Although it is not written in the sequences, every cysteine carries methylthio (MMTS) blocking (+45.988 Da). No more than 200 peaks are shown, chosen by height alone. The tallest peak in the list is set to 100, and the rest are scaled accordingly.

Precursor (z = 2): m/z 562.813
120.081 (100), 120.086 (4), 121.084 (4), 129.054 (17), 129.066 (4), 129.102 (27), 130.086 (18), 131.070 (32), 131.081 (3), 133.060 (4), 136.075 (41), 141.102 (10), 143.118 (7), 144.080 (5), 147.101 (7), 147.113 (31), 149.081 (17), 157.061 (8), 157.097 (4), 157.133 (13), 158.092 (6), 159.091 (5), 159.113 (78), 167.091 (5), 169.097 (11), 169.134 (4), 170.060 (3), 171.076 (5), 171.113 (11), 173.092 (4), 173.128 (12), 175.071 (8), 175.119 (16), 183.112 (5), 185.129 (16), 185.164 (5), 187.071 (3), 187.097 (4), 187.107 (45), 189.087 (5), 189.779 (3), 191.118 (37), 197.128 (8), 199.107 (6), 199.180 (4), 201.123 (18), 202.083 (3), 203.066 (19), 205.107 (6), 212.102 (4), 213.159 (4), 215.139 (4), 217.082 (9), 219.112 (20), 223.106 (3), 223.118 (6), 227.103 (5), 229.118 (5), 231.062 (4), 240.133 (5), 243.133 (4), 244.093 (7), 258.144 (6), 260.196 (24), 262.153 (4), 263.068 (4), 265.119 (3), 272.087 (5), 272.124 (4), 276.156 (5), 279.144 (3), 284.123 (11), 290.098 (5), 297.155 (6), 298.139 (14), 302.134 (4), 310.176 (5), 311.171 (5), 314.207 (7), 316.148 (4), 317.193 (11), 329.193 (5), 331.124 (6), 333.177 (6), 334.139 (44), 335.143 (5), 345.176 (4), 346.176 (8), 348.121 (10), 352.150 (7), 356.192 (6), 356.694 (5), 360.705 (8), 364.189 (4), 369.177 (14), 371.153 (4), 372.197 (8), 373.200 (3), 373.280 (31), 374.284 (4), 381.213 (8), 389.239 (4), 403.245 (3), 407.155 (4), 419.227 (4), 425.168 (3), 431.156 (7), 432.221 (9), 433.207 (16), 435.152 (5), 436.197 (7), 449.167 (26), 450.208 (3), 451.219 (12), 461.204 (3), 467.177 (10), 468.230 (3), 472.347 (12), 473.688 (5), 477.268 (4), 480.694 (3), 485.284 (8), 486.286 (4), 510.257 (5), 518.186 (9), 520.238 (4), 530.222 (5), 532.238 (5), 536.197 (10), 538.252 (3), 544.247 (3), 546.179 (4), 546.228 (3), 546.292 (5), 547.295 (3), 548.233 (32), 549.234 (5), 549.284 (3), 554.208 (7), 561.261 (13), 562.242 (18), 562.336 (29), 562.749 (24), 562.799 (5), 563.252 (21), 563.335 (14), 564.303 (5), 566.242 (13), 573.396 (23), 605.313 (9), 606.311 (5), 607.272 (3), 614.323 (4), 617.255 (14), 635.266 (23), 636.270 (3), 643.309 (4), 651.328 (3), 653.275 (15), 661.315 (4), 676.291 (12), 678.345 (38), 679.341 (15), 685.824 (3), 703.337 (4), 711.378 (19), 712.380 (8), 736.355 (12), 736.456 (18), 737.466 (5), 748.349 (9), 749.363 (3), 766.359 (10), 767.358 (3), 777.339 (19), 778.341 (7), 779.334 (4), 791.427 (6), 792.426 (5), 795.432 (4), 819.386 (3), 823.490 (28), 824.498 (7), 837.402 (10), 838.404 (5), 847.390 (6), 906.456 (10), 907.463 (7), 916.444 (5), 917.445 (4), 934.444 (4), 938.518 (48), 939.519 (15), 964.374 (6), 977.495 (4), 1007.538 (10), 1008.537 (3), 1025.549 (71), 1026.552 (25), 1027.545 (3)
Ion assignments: y1 (147.113), y2 (260.196), y3 (373.280), y4 (472.347), y5 (573.396), y6 (736.456), y7 (823.490), y8 (938.518), y9 (1025.549), b2 (187.107), b3 (302.134), b6 (653.275), y1-H2O (129.102), y1-NH3 (130.086), y7-H2O^2 (403.245), y9-H2O (1007.538), b2-H2O (169.097), b3-H2O (284.123), b4-H2O (371.153), b6-H2O (635.266), a2 (159.113), SDS-H2O internal (272.087), SDS internal (290.098), TVI internal (314.207), SYT-H2O internal (334.139), YTV-H2O internal (346.176), SYT internal (352.150), YTV internal (364.189), SYTV internal (451.219), DSYT internal (467.177), YTVI internal (477.268), immonium Y (136.075), SYT-H2O internal 13C (335.143), y3 13C (374.284), b6-H2O 13C (636.270), y6 13C (737.466), y7 13C (824.498), y8 13C (939.519), y9-H2O 13C (1008.537), y9 13C (1026.552)
Candidates:
1. VSDSYTVILK | 0.99
Molecular formula: C51H85N11O17 | Intensity explained: 36% | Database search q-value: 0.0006 | Precursor neutral mass: 1123.611 Da

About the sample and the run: Sample species: Marchantia polymorpha. For digestion, trypsin was used. Instrument and fragmentation method: Orbitrap Exploris 480, HCD.